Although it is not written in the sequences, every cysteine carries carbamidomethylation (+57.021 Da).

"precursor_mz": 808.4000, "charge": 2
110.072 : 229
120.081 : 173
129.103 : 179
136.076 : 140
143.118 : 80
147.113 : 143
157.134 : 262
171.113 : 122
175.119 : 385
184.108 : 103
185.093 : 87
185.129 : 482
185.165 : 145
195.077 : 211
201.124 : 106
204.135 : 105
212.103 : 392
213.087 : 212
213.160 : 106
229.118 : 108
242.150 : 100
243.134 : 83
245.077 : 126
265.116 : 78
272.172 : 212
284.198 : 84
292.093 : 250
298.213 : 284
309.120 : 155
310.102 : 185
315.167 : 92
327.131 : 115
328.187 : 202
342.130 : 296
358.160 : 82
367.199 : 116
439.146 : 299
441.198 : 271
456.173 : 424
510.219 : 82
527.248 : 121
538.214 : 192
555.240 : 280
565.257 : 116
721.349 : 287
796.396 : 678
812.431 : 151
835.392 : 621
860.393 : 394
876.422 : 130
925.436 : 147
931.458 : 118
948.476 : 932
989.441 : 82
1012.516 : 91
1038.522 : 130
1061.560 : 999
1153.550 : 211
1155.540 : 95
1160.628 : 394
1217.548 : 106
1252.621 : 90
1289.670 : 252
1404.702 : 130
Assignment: NPDEVIINGVCVMR
Estimated confidence: high
PTMs: only the fixed ones; Molecular formula: C67H114N20O22S2; Theoretical neutral mass: 1614.7858 Da; Explained intensity: 58%; Residues the ladder does not order: N1-P2, G9-V10, C11-M13
Explained peaks:
175.119,y(1)
184.108,a(2)
185.093,int PD-CO
185.165,int VI-CO
195.077,b(2)-NH3
201.124,int EV-CO
212.103,b(2)
213.087,int PD
213.160,int VI
229.118,int EV
245.077,int DE
309.120,b(3)-H2O
310.102,b(3)-NH3
327.131,b(3)
342.130,int PDE
439.146,b(4)-NH3
441.198,int PDEV
456.173,b(4)
527.248,a(5)
538.214,b(5)-NH3
555.240,b(5)
565.257,y(4)
721.349,y(6)
835.392,y(7)
931.458,y(8)-NH3
948.476,y(8)
1061.560,y(9)
1160.628,y(10)
1289.670,y(11)
1404.702,y(12)

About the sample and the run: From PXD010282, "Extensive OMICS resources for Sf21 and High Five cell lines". Species in the dataset: Spodoptera frugiperda and Trichoplusia ni. Proteogenomic resource study building genome assemblies and gene predictions for the insect cell lines Sf21 (Spodoptera frugiperda) and High Five (Trichoplusia ni). Deep proteomes of each cell line were acquired to validate predicted genes; there is no experimental treatment. Sample conditions: strain: Sf21; material: cells; extract: tryptic peptides, high pH reversed-phase prefractionated; method: MaxQuant Andromeda peak list, HCD FTMS. The protease here was trypsin. The software merged each recognised isotope cluster into one peak at charge 1.